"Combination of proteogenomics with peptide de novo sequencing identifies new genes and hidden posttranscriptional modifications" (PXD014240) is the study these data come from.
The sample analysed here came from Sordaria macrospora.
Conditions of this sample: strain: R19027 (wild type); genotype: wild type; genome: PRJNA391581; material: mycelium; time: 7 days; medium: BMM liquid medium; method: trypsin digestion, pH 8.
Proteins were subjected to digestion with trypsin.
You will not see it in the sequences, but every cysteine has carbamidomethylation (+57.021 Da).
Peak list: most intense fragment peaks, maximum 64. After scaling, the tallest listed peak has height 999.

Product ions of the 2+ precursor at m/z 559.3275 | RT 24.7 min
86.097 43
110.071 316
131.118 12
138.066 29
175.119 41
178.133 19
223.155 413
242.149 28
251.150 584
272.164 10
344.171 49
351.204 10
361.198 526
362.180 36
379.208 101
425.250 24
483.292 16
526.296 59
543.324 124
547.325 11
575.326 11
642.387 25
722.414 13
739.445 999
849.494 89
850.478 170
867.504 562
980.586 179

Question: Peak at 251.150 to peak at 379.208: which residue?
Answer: The difference is 128.058, which corresponds to glutamine (Q), residue mass 128.059.

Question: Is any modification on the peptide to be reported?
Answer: No, nothing to report.

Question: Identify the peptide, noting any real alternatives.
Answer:
* HLQPVPGITR - 0.99

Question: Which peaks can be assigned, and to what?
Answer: 175.119: y1; 543.324: y5; 272.164: y5 2+; 642.387: y6; 739.445: y7; 867.504: y8; 980.586: y9; 251.150: b2; 379.208: b3; 575.326: b5; 526.296: y5-NH3; 722.414: y7-NH3; 849.494: y8-H2O; 850.478: y8-NH3; 425.250: y8-H2O 2+; 361.198: b3-H2O; 362.180: b3-NH3; 223.155: a2; 242.149: internal LQ; 351.204: internal PVPG; 86.097: Imm-L/I; 110.071: Imm-H

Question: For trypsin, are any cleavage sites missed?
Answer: No.